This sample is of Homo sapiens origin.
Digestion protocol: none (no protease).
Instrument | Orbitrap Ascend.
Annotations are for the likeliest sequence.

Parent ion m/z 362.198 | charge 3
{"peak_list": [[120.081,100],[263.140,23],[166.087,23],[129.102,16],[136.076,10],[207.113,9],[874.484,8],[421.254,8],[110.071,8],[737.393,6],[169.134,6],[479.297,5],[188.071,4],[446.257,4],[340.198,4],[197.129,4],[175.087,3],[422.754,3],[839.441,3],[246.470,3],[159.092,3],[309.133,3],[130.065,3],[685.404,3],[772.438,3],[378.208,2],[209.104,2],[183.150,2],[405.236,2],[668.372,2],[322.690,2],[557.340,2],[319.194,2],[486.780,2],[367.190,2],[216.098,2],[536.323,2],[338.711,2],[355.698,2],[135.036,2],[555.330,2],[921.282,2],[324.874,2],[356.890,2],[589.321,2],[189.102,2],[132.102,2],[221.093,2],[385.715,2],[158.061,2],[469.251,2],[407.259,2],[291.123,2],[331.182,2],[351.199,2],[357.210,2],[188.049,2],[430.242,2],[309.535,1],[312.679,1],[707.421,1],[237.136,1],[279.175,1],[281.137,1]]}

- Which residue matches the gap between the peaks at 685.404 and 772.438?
  A residue mass of 87.032, that of serine (S), matches the observed gap of 87.034.

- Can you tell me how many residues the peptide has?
  Residues: 9.

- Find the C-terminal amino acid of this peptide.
  F, that is, phenylalanine.

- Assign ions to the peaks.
  166.087 (y1 +F), 557.340 (b5), 279.175 (b5^2), 685.404 (b6 +Q), 772.438 (b7 +S), 668.372 (b6-NH3), 378.208 (b7-NH3^2), 216.098 (int SQ), 120.081 (imm. F)

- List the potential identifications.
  {"KVKNSQSFF": 0.95}

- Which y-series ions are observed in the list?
  y1.

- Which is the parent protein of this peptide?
  Alpha-soluble NSF attachment protein (NAPA, P54920), residues 20 to 28.

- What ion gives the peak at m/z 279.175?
  m/z 279.175 corresponds to b5^2, i.e. the first 5 residues (KVKNS), charge 2+.